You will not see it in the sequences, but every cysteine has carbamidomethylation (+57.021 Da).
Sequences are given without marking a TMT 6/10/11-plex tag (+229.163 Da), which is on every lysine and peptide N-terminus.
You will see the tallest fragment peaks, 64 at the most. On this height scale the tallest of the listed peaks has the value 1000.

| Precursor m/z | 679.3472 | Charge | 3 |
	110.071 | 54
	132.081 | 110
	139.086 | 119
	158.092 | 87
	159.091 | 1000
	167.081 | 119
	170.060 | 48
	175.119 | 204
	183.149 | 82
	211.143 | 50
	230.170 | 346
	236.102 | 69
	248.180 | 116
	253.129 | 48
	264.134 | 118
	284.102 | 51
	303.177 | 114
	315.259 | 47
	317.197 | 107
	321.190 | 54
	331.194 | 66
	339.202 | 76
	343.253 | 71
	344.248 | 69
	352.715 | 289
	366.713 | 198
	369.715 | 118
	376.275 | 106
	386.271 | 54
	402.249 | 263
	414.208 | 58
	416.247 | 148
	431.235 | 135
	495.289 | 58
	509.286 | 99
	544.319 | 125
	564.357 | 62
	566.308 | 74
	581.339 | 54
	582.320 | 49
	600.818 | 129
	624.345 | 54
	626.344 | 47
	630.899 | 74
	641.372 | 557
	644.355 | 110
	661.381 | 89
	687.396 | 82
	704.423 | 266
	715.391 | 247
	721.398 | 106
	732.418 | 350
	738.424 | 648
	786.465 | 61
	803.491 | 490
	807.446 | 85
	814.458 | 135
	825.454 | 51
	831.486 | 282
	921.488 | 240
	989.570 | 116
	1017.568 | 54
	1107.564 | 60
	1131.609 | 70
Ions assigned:
- y1 +R, 175.119
- y3 +GA, 303.177
- y4 +Q, 431.235
- y5 +L, 544.319
- y6 +P, 641.372
- y6^2, 321.190
- y7 +P, 738.424
- y7^2, 369.715
- b1 +R, 386.271
- b4 +TSS, 661.381
- b4^2, 331.194
- b5 +A, 732.418
- b5^2, 366.713
- b6 +V, 831.486
- b6^2, 416.247
- b7 +W, 1017.568
- b7^2, 509.286
- b8 +N, 1131.609
- b8^2, 566.308
- y1-NH3, 158.092
- y4-NH3, 414.208
- y6-NH3, 624.345
- y7-NH3, 721.398
- y8-H3PO4, 807.446
- y9-H3PO4, 921.488
- y10-H3PO4, 1107.564
- b4-NH3, 644.355
- b5-NH3, 715.391
- b6-NH3, 814.458
- b9-H3PO4^2, 600.818
- a5, 704.423
- a6, 803.491
- a7, 989.570
- internal-PL-CO, 183.149
- internal-PL, 211.143
- internal-PLQ, 339.202
- imm(W), 159.091
- cleaved tag, 230.170
Proposed peptides: {"RTSSAVWNS[Phospho]PPLQGAR": 0.99}
Monoisotopic mass: 2035.0203 Da | Intensity explained: 75% | Backbone bonds with an ion: 12 of 15 | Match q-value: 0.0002 | From protein: Inner centromere protein (INCENP, Q9NQS7) | Residues: 891-906 | Taxon: Homo sapiens | Order taken from the database: T2-S4, G14-A15

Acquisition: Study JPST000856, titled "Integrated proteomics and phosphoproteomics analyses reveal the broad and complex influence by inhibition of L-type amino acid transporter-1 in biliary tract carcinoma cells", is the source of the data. The material is from Homo sapiens. Conditions of this sample: strain: HuCCT1; material: biliary tract cancer cells; extract: IMAC phosphopeptide enrichment. The enzyme used for digestion was trypsin. Instrument = Q Exactive.